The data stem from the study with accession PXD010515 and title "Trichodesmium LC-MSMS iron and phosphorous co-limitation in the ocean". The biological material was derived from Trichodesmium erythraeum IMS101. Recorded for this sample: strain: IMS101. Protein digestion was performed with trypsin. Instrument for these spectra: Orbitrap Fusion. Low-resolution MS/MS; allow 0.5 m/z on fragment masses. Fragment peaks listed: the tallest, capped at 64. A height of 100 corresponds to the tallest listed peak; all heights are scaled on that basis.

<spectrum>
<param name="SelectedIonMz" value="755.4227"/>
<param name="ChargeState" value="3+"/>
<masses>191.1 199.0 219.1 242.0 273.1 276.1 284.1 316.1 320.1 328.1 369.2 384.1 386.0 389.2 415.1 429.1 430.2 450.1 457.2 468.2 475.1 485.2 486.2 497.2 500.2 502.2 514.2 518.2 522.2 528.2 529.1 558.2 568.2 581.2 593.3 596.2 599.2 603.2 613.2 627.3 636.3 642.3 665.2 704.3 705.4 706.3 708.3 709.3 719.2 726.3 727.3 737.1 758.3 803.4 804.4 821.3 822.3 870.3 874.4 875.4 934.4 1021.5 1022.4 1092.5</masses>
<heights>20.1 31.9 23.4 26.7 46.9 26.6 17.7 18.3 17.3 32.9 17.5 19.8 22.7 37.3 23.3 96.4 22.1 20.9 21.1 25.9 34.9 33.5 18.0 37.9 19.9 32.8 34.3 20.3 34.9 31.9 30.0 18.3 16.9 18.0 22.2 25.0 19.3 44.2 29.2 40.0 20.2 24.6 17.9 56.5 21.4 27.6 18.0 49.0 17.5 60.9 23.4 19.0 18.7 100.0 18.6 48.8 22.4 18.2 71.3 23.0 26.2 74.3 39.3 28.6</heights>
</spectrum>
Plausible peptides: {"LQSNALVPTFTAFAVTTLLEK": "99%"}
Modifications: none; Molecular formula: C105H170N24O31; Monoisotopic mass: 2263.2464 Da; Share of listed intensity explained: 46%; Protein's organism: Trichodesmium erythraeum; Stretches of unproven order: L1-Q2, S3-A5, P8-T11, E20-K21
Fragment matches: 803.4 = y7; 1021.5 = y9; 874.4 = y8; 726.3 = b7; 704.3 = y6; 709.3 = b7-NH3; 603.2 = y5; 627.3 = b6; 1022.4 = y9 13C; 497.2 = b5-NH3; 389.2 = y3; 514.2 = b5; 502.2 = y4; 613.2 = b12-H2O 2+; 1092.5 = y10; 242.0 = b2; 276.1 = y2; 727.3 = b7 13C; 415.1 = a4; 875.4 = y8 13C; 705.4 = y6 13C; 804.4 = y7 13C; 708.3 = b7-H2O